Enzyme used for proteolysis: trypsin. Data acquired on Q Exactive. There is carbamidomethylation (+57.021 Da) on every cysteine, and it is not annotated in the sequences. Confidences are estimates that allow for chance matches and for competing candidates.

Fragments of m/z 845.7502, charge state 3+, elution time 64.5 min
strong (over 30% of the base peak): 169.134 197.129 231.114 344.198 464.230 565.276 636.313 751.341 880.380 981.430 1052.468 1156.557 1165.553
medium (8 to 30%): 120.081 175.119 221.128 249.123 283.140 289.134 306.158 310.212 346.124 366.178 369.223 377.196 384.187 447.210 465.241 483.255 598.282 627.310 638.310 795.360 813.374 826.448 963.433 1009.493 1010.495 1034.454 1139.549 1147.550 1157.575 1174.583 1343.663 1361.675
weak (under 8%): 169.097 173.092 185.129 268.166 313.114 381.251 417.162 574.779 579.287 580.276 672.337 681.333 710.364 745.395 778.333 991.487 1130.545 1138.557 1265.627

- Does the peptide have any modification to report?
  No, nothing to report.

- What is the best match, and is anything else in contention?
  FTLPANTVDGGTPVIATEDATSAMR
Assignment confidence: 99%

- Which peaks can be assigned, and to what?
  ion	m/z
y(1)	175.12
y(2)	306.16
y(3)	377.20
y(4)	464.23
y(5)	565.28
y(5)++	283.14
y(6)	636.31
y(7)	751.34
y(8)	880.38
y(9)	981.43
y(10)	1052.47
y(11)	1165.55
y(13)	1361.68
y(13)++	681.33
b(2)	249.12
b(7)	745.40
b(12)	1174.58
y(2)-NH3	289.13
y(10)-H2O	1034.45
y(11)-H2O	1147.55
y(13)-H2O	1343.66
y(13)-H2O++	672.34
b(2)-H2O	231.11
b(3)-H2O	344.20
b(6)-NH3	627.31
b(8)-H2O	826.45
b(12)-H2O	1156.56
a(2)	221.13
internal PA	169.10
internal PV-CO	169.13
internal AT	173.09
internal IA	185.13
internal PV	197.13
internal PVI	310.21
internal TED	346.12
internal PVIA	381.25
internal PANT	384.19
internal ATED	417.16
internal PANTV	483.26
internal PANTVD	598.28
F immonium	120.08
y(4) M+1	465.24
b(12)-H2O M+1	1157.58

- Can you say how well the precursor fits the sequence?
  By calculation the m/z is 845.7514, which means an error of -1.4 ppm.

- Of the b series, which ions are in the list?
  b2, b7 and b12.

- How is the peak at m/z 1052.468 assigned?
  m/z 1052.468 is y(10): the last 10 residues (ATEDATSAMR), charge 1+.